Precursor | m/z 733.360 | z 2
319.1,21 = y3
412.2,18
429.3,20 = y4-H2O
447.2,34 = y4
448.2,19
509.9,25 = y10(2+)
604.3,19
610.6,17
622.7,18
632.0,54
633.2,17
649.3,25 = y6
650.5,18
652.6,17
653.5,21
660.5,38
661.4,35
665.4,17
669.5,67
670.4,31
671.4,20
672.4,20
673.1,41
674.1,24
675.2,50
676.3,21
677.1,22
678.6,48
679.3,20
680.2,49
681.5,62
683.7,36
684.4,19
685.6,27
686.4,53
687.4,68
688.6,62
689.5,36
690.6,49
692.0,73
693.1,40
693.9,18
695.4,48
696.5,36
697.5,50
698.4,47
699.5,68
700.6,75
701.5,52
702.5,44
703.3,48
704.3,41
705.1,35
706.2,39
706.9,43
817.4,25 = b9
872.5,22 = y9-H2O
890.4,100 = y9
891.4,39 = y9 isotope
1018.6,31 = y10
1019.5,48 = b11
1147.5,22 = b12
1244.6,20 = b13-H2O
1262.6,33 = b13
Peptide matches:
#1 GSTSDKGLASDKDGK (0.99)
Chemical formula: C58H100N18O26 | Intensity explained: 20% | Bond coverage: 6 of 14 | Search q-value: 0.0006 | Precursor neutral mass: 1464.705 Da

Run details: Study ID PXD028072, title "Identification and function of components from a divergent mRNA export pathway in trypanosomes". Sampled organism(s): Trypanosoma cruzi Dm28c. Conditions of this sample: strain: Dm28c; treatment: pull-down bait TcSub2. The digesting enzyme was trypsin. Run on LTQ Orbitrap XL ETD. Fragment tolerance: 0.5 m/z.